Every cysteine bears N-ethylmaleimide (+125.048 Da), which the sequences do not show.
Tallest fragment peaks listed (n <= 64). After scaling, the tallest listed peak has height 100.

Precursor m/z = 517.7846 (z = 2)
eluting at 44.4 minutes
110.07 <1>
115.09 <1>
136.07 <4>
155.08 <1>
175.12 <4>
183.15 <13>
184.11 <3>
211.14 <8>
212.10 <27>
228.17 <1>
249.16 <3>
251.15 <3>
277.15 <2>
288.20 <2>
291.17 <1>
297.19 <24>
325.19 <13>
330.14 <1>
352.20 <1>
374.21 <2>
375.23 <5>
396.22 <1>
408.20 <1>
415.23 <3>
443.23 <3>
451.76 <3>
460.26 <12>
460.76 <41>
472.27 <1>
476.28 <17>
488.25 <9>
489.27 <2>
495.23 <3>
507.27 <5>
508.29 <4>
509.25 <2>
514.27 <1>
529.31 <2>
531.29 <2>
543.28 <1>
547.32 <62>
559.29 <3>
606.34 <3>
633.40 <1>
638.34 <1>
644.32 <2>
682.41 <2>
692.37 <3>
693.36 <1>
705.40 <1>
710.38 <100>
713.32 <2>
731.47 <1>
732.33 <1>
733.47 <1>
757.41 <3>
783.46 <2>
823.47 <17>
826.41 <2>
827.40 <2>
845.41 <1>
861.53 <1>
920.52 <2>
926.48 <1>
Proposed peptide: GGPLYATSLR, 0.99
Mods: none
Calculated mass: 1033.5556 Da
Precursor error: -1.0 ppm
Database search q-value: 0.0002
Matched peaks:
710.38,y6
547.32,y5
460.76,y8²⁺
212.10,b3
297.19,a4
823.47,y7
476.28,y4
183.15,int(PL-CO)
325.19,b4
460.26,a5
488.25,b5
211.14,int(PL)
375.23,y3
175.12,y1
136.07,imm. Y
249.16,int(LY-CO)
451.76,y8-H2O²⁺
692.37,y6-H2O
184.11,a3
559.29,b6
374.21,int(PLY)
920.52,y8
288.20,y2
529.31,y5-H2O
531.29,a6
277.15,int(LY)
693.36,y6-NH3
155.08,int(GP)

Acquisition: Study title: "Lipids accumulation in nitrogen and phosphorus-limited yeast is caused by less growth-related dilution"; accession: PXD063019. The study covers Yarrowia lipolytica and Rhodotorula toruloides. Sample details: strain: IFO0880; material: cells; method: label-free data-dependent acquisition, Orbitrap Fusion Lumos. Proteins were subjected to digestion with trypsin. Dissociation method: HCD.